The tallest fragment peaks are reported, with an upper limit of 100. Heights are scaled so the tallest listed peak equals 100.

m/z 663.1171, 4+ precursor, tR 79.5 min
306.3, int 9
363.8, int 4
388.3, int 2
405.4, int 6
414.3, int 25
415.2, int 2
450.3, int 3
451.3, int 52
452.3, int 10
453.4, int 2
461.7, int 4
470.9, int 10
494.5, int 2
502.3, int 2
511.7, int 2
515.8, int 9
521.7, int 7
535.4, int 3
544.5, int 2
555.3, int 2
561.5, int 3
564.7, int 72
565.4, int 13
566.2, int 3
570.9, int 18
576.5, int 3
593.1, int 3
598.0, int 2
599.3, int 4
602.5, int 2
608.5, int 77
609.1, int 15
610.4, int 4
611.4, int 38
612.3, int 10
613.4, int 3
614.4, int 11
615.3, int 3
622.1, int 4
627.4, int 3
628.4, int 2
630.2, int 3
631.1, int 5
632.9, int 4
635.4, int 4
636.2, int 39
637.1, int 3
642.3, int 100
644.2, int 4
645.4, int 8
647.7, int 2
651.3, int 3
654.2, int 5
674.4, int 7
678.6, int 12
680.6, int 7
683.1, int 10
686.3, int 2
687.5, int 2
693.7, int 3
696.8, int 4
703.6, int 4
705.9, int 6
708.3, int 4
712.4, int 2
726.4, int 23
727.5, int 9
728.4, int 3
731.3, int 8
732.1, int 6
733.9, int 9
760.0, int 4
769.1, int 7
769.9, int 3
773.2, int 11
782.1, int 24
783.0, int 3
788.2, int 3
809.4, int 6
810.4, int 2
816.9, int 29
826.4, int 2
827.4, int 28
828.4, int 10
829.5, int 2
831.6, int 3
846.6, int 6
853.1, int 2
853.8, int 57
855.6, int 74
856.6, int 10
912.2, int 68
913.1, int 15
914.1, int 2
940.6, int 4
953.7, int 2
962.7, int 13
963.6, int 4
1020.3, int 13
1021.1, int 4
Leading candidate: (+304.21)-K(+304.21)IGDEYFTFITDC(+57.02)K(+304.21) (high)
Calculated monoisotopic mass: 2648.4342 Da | Precursor error: +1.9 ppm | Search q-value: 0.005 | From protein: T-complex protein 1 subunit gamma (CCT3, P49368) | Species: Homo sapiens | Neutral mass: 2648.439 Da | Order taken from the database: K1-T8
Assignments:
855.6 b9++
912.2 b10++
451.3 y1
611.4 y2
827.4 y4
414.3 y4++
782.1 b8++
726.4 y3
1020.3 b12++
962.7 b11++
773.2 b8-H2O++
452.3 y1 isotope
612.3 y2 isotope
470.9 y5++
828.4 y4 isotope
727.5 y3 isotope
306.3 y2++
940.6 y5

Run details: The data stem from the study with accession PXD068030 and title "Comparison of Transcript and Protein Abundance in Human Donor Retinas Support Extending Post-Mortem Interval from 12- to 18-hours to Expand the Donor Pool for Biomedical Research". The sample under study is from Homo sapiens. The sample: material: retina (macular punch inferior to fovea); mixed in multiplex: post-mortem interval 12 h and 18 h, 7 donors; fraction: high pH fraction 32% acetonitrile. Enzymatic digestion was performed using trypsin. Acquisition details: instrument Orbitrap Eclipse, fragmentation CID. Low-resolution MS/MS; allow 0.5 m/z on fragment masses.